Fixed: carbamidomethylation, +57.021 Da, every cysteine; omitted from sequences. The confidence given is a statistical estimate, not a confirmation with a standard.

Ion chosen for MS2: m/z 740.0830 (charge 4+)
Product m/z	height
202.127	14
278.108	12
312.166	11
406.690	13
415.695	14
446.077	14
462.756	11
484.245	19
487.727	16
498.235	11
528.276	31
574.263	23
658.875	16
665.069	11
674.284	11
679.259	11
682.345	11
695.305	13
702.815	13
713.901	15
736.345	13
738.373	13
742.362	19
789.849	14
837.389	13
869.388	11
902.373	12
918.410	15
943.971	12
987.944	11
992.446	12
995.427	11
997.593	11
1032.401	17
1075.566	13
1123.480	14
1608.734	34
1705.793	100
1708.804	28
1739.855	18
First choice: DLGKCPASYMEPPGYIFEEVDSMGHK [probable, 90%]
Calculated mass: 2956.3082 Da; Matched intensity: 40%; Cleavages seen: 7 of 25; Source protein: Stabilizer of axonemal microtubules 1 (Saxo1, B1AXP3); Residues: 418-443; Taxon: Mus musculus; Residues the ladder does not order: D1-C5, P6-A7, S8-Y9, P13-V20, D21-K26
Explained peaks: y6 (674.284); y14 (1608.734); y15 (1705.793); b5 (574.263); b7 (742.362); b9 (992.446); b10 (1123.480); b8-NH3 2+ (406.690); b9-H2O 2+ (487.727); PPGYI internal (528.276)

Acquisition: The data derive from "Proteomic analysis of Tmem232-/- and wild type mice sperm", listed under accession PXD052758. The biological source of the sample is Mus musculus. Conditions of this sample: material: sperm from caudal epididymis; time: 8 weeks old; multiplexed genotypes: Tmem232 knockout and wild type. Proteins were digested with trypsin. Tandem mass spectra were obtained on timsTOF Pro. These are deconvoluted peaks, so an ion of higher charge, the precursor included, can appear at its 1+ m/z.